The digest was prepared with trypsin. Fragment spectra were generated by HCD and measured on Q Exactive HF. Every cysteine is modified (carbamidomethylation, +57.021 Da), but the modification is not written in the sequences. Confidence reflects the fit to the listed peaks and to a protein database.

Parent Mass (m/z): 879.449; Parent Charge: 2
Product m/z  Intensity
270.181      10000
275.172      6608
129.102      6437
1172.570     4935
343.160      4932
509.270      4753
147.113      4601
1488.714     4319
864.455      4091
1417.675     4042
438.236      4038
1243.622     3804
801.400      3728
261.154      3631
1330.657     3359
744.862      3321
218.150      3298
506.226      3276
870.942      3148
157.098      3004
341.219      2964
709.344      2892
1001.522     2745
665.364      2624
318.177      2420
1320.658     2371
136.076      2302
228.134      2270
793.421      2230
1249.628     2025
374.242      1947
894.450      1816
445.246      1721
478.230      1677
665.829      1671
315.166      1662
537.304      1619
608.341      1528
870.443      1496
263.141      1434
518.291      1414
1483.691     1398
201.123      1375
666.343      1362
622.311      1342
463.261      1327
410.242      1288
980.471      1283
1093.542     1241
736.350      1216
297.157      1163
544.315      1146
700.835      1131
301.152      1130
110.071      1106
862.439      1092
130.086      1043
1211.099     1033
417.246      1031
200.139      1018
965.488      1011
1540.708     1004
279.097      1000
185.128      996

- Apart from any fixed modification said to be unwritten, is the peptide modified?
  No modification to report.

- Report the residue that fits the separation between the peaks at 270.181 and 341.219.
  Measured gap 71.038 versus residue mass 71.037: a match to alanine (A).

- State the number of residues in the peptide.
  Its length is 19 residues.

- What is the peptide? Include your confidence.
  GVIASSAGNHAQGVAYGAK (almost certain)

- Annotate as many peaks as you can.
  * 270.181 = b3
* 275.172 = y3
* 129.102 = a2
* 1172.570 = y12
* 509.270 = y5
* 147.113 = y1
* 1488.714 = y16
* 864.455 = y9
* 1417.675 = y15
* 438.236 = y4
* 1243.622 = y13
* 801.400 = y17 2+
* 1330.657 = y14
* 744.862 = y16 2+
* 218.150 = y2
* 870.942 = precursor-NH3 2+
* 157.098 = b2
* 341.219 = b4
* 709.344 = y15 2+
* 1001.522 = y10
* 665.364 = y7
* 1320.658 = b15
* 136.076 = imm. Y
* 228.134 = internal GVA
* 793.421 = y8
* 1249.628 = b14
* 894.450 = b10
* 665.829 = y14 2+
* 608.341 = y6
* 870.443 = precursor-H2O 2+
* 201.123 = y2-NH3
* 622.311 = y13 2+
* 410.242 = b5-H2O
* 1093.542 = b12
* 736.350 = y16-NH3 2+
* 700.835 = y15-NH3 2+
* 110.071 = imm. H
* 130.086 = y1-NH3
* 200.139 = y2-H2O
* 965.488 = b11
* 185.128 = internal IA

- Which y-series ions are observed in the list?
  y1, y2, y3, y4, y5, y6, y7, y8, y9, y10, y12, y13, y14, y15, y16 and y17.

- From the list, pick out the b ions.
  b2, b3, b4, b10, b11, b12, b14 and b15.

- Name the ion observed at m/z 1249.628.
  The signal at m/z 1249.628 is annotated b14: the first 14 residues (GVIASSAGNHAQGV), charge 1+.

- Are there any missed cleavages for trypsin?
  None present.